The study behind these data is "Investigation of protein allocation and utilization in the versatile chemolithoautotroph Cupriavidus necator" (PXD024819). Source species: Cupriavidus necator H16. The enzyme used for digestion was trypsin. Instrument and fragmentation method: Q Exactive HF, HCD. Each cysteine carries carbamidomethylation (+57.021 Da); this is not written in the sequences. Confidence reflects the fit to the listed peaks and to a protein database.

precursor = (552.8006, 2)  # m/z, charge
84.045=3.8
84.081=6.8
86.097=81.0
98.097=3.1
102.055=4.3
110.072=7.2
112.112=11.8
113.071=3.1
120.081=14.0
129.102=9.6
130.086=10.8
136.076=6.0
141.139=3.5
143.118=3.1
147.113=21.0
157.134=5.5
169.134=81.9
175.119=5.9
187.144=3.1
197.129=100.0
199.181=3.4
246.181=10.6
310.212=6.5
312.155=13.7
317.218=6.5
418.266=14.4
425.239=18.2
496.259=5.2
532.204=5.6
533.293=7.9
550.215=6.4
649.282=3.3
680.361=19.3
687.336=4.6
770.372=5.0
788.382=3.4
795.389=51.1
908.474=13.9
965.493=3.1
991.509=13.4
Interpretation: (+26)-LGLDFDTAVK
How sure: moderate, 70%
Fragment assignments:
84.045=3.8 "?"
84.081=6.8 "imm(K-NH3)"
86.097=81.0 "imm(L/I)"
98.097=3.1 "?"
102.055=4.3 "?"
110.072=7.2 "?"
112.112=11.8 "a_1"
113.071=3.1 "?"
120.081=14.0 "imm(F)"
129.102=9.6 "y_1-H2O"
130.086=10.8 "y_1-NH3"
136.076=6.0 "?"
141.139=3.5 "?"
143.118=3.1 "?"
147.113=21.0 "y_1"
157.134=5.5 "?"
169.134=81.9 "a_2"
175.119=5.9 "?"
187.144=3.1 "?"
197.129=100.0 "b_2"
199.181=3.4 "?"
246.181=10.6 "y_2"
310.212=6.5 "b_3"
312.155=13.7 "?"
317.218=6.5 "y_3"
418.266=14.4 "y_4"
425.239=18.2 "b_4"
496.259=5.2 "?"
532.204=5.6 "?"
533.293=7.9 "y_5"
550.215=6.4 "?"
649.282=3.3 "?"
680.361=19.3 "y_6"
687.336=4.6 "b_6"
770.372=5.0 "b_7-H2O"
788.382=3.4 "b_7"
795.389=51.1 "y_7"
908.474=13.9 "y_8"
965.493=3.1 "y_9"
991.509=13.4 "?"